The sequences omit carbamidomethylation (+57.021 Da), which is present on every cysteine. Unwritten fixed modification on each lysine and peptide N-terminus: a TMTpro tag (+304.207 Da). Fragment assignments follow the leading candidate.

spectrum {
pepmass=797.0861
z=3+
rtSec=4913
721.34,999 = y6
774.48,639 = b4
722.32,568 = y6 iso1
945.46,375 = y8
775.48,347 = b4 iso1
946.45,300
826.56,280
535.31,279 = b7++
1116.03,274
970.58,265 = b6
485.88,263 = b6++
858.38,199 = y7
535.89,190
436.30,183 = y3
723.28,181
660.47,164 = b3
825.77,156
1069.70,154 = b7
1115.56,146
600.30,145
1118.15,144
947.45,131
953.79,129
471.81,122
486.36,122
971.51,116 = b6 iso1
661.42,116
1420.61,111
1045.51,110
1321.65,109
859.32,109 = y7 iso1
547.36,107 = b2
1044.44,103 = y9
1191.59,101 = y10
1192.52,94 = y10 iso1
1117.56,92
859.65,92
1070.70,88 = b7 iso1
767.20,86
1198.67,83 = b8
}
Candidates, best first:
1. ELLNPVVEFVSHPSTTCR [99%]
Modified residues: only the fixed ones; Mass error: -2.8 ppm; Share of listed intensity explained: 63%; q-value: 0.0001; Protein: DNA-dependent protein kinase catalytic subunit (PRKDC, P78527); Organism: Homo sapiens; Order not shown by the fragments: E1-L2, P5-V6, P13-T15, T16-R18

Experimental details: The sample is from Homo sapiens. Sample details: material: cultured cells; mixed conditions: mesothelioma patient-derived cell lines 7T, 8T, 13T and healthy primary control cells. Peptides were generated by digestion with trypsin. Instrument: Orbitrap Fusion Lumos; fragmentation: CID. Fragment m/z values are accurate only to about 0.5.